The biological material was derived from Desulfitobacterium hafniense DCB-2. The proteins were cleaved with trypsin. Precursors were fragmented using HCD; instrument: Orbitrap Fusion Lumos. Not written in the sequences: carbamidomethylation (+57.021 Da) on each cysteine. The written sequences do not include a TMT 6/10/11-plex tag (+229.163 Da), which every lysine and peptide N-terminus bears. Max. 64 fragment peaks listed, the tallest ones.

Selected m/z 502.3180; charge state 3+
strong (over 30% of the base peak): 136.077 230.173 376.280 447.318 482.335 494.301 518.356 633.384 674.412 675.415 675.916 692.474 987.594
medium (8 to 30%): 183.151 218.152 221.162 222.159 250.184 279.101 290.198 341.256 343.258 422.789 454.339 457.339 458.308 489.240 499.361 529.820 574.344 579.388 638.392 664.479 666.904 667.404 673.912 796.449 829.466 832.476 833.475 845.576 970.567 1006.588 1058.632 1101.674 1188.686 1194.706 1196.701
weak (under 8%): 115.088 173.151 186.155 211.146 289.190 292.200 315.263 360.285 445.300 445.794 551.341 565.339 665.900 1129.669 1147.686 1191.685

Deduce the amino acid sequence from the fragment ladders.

A neutral mass of 1503.932 Da follows from the precursor at m/z 502.3180 with charge 3+.

y series, read from the C-terminus, starting from water plus a proton (19.018):
y1 376.280: +357.262 = K(+229.16)
y2 447.318: +71.038 = A
y3 518.356: +71.038 = A
y4 633.384: +115.028 = D
y5 796.449: +163.065 = Y
y7 1006.588: +210.139 = a gap consistent with L/I + P
Mass difference, last y ion to MH+: 498.35 = a gap consistent with L/I + R, after taking off the terminal +229.16

b ladder (N-terminus first), start = proton (1.007):
b1 343.258: +342.251 = L/I with the terminal +229.16
b2 499.361: +156.103 = R
b(n) 987.594: +488.233 = a gap that this step does not resolve
b(n) 1058.632: +71.038 = A
b(n) 1129.669: +71.037 = A
Interval from the last b ion to the full peptide (MH+ less H2O): 357.26 = K(+229.16)

Sequence with mass gaps: LR{210.139}YDAAK. Mass does not tell L from I, so L stands for either.

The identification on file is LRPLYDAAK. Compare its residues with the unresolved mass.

210.139 = PL (calculated 210.137)
Peptide mass: 1503.918 Da (calculated).

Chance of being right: 0.99
Labelled peaks:
- 136.077: imm. Y
- 183.151: internal PL-CO
- 211.146: internal PL
- 230.173: cleaved tag
- 250.184: b2++
- 279.101: internal YD
- 290.198: b3-NH3++
- 315.263: a1+
- 343.258: b1+
- 376.280: y1+
- 447.318: y2+
- 482.335: b2-NH3+
- 489.240: internal PLYD
- 494.301: b6++
- 499.361: b2+
- 518.356: y3+
- 529.820: b7++
- 565.339: b8++
- 579.388: b3-NH3+
- 633.384: y4+
- 692.474: b4-NH3+
- 796.449: y5+
- 970.567: b6-NH3+
- 987.594: b6+
- 1006.588: y7+
- 1058.632: b7+
- 1101.674: a8+
- 1129.669: b8+